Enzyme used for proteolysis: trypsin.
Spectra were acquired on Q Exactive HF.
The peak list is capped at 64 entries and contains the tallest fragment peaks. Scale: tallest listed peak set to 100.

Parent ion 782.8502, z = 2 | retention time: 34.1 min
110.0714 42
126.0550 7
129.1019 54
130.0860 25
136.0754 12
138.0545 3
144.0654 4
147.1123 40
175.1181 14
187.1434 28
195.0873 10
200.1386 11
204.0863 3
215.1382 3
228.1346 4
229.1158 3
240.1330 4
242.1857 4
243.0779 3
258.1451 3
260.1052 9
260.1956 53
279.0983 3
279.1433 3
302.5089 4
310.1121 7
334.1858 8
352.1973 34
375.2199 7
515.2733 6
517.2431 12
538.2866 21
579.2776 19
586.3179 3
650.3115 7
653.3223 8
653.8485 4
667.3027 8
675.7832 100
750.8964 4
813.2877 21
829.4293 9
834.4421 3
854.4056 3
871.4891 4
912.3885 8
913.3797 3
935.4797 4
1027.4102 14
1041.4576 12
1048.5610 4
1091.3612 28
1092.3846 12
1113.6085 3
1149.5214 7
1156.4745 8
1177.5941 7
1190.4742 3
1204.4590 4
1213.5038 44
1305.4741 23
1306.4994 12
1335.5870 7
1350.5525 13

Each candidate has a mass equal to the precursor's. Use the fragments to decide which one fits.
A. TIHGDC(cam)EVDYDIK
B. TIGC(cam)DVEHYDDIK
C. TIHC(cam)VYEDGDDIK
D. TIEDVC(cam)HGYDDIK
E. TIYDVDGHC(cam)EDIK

A, i.e. TIHGDC(cam)EVDYDIK. b and y ions with a match: 14 for A, 9 for B, 9 for C, 9 for D and 7 for E.

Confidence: 99%
Peak assignments: [(110.0714, "H immonium"), (129.1019, "y1-H2O+"), (130.0860, "y1-NH3+"), (136.0754, "Y immonium"), (147.1123, "y1+"), (187.1434, "a2+"), (195.0873, "internal-HG"), (215.1382, "b2+"), (229.1158, "internal-EV"), (242.1857, "y2-H2O+"), (260.1956, "y2+"), (279.0983, "internal-DY"), (310.1121, "internal-HGD"), (334.1858, "b3-H2O+"), (352.1973, "b3+"), (375.2199, "y3+"), (538.2866, "y4+"), (675.7832, "y11++"), (912.3885, "b8+"), (1027.4102, "b9+"), (1041.4576, "y8+"), (1156.4745, "y9+"), (1190.4742, "b10+"), (1213.5038, "y10+"), (1350.5525, "y11+")]